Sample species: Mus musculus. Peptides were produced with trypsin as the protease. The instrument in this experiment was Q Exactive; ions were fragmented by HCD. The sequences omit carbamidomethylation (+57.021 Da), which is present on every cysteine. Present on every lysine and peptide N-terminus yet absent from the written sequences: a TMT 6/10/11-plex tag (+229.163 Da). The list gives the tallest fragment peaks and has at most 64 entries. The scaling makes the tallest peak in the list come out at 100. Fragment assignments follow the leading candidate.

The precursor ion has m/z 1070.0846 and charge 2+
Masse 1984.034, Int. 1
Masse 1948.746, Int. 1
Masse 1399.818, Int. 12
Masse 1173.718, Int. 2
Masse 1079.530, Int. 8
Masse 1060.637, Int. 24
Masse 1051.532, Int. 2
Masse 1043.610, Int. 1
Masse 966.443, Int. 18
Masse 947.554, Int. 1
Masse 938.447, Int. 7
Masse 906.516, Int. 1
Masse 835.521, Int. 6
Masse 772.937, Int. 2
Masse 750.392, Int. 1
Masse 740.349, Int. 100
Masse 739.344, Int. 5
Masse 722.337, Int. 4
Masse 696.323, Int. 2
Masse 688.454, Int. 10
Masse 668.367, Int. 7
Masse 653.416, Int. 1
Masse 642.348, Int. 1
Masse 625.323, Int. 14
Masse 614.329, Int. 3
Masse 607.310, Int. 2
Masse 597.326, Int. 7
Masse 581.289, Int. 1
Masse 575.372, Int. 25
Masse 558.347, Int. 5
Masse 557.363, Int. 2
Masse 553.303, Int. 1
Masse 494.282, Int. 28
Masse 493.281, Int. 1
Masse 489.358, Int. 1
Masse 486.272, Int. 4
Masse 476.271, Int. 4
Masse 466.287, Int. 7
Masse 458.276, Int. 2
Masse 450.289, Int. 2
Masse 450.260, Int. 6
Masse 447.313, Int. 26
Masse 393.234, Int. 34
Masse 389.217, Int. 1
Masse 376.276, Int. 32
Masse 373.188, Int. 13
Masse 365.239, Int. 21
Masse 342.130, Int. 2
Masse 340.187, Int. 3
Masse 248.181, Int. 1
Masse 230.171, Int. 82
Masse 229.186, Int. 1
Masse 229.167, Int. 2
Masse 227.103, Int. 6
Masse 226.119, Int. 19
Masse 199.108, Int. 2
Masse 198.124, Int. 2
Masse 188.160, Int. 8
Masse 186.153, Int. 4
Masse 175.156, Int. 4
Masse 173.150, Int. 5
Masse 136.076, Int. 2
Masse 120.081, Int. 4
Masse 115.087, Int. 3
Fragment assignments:
y1	376.28
y2	447.31
y3	575.37
y4	688.45
y5	835.52
y7	1060.64
y8	1173.72
y10	1399.82
b1	393.23
b2	494.28
b3	625.32
b4	740.35
b6	966.44
b7	1079.53
y3-H2O	557.36
y3-NH3	558.35
y7-NH3	1043.61
b2-H2O	476.27
b3-H2O	607.31
b4-H2O	722.34
a1	365.24
a2	466.29
a3	597.33
a6	938.45
a7	1051.53
internal-PQ-CO	198.12
internal-PE-CO	199.11
internal-PQ	226.12
internal-PE	227.10
internal-PEL	340.19
internal-DPE	342.13
internal-PQF	373.19
internal-QFI	389.22
internal-LPQF	486.27
internal-PQFIQ	614.33
F immonium	120.08
Y immonium	136.08
tag ion	230.17
Rank 1: YTMDPELPQFIQAK
Confidence: confident
PTMs: only the fixed ones
Chemical formula: C93[13C]8H157N19[15N]2O27S
Explained intensity: 89%
Measured neutral mass: 2138.155 Da
Order not shown by the fragments: P5-E6, P8-Q9